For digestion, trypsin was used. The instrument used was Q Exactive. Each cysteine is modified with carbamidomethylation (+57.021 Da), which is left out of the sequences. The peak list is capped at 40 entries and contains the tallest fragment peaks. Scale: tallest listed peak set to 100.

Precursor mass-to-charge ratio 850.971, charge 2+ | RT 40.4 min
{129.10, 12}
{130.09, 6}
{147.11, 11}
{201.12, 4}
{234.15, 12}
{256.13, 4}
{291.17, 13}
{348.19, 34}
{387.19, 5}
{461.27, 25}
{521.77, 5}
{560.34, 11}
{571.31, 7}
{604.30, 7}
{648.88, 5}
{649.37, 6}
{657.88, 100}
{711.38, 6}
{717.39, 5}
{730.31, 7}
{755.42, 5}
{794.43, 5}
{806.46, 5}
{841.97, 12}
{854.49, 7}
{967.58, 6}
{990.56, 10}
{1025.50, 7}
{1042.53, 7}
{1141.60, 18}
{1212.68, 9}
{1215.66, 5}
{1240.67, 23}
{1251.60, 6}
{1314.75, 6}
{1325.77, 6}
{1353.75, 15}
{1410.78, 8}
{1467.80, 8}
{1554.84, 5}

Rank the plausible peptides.
1. LSADPARPYAVVLGGSK 99%

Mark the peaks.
[(147.11, "y1 +K"), (234.15, "y2 +S"), (291.17, "y3 +G"), (348.19, "y4 +G"), (461.27, "y5 +L"), (560.34, "y6 +V"), (990.56, "y10"), (1314.75, "y13 +PAR"), (657.88, "y13^2"), (794.43, "y16^2 +SAD"), (201.12, "b2 +LS"), (387.19, "b4 +AD"), (711.38, "b7 +PAR"), (1042.53, "b10 +PYA"), (521.77, "b10^2"), (1141.60, "b11 +V"), (571.31, "b11^2"), (1240.67, "b12 +V"), (1353.75, "b13 +L"), (1410.78, "b14 +G"), (1467.80, "b15 +G"), (1554.84, "b16 +S"), (129.10, "y1-H2O"), (130.09, "y1-NH3"), (648.88, "y13-H2O^2"), (649.37, "y13-NH3^2"), (1025.50, "b10-NH3"), (1212.68, "a12"), (1325.77, "a13"), (841.97, "prec-H2O^2")]